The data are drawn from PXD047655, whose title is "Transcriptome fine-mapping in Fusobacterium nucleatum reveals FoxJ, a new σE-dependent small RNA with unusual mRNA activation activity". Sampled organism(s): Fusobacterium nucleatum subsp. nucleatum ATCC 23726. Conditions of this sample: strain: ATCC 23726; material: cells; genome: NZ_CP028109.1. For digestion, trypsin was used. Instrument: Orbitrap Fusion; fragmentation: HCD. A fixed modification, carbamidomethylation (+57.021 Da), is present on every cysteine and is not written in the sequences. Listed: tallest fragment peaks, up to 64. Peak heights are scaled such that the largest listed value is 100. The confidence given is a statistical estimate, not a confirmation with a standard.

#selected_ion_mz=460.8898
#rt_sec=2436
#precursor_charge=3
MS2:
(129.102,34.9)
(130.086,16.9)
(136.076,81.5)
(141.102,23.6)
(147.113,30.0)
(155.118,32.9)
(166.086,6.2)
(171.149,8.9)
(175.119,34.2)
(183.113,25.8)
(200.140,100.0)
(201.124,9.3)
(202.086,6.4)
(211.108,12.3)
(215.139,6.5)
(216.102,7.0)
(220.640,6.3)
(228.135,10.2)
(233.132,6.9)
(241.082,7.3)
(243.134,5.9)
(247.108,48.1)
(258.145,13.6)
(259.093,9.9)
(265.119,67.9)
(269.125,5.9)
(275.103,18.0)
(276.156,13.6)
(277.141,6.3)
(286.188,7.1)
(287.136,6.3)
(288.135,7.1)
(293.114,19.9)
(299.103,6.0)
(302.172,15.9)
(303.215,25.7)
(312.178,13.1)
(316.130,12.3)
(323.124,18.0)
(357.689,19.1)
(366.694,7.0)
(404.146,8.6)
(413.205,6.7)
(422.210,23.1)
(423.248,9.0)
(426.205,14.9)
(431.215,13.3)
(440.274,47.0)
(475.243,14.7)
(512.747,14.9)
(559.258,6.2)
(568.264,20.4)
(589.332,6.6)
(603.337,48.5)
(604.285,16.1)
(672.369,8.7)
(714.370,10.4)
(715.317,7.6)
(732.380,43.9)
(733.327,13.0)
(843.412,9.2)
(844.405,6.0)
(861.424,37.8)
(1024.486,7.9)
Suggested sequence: NIEYEEYHRK, 99%
Modifications: none | Chemical formula: C61H89N17O20 | Precursor mass error: +0.4 ppm | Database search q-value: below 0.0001 | Source protein: AlgX/AlgJ SGNH hydrolase-like domain-containing protein (HMPREF0397_1937, D5RFF2) | Measured neutral mass: 1379.648 Da
Fragment ions: a2 200.140 | imm(Y) 136.076 | int. EY-CO 265.119 | y4 603.337 | y3 440.274 | y5 732.380 | y6 861.424 | y1-H2O 129.102 | y1 147.113 | y2 303.215 | y6-H2O++ 422.210 | y8-H2O++ 568.264 | int. EY 293.114 | y5-H2O++ 357.689 | int. EY-H2O 275.103 | y1-NH3 130.086 | y4++ 302.172 | y7++ 512.747 | y6++ 431.215 | b2-NH3 211.108 | y5-H2O 714.370 | b2 228.135 | int. EE 259.093 | y6-H2O 843.412 | y3-NH3 423.248 | y7 1024.486 | int. EE-H2O 241.082 | y2-NH3 286.188 | y5++ 366.694 | int. IE-CO 215.139 | y3++ 220.640 | int. IE 243.134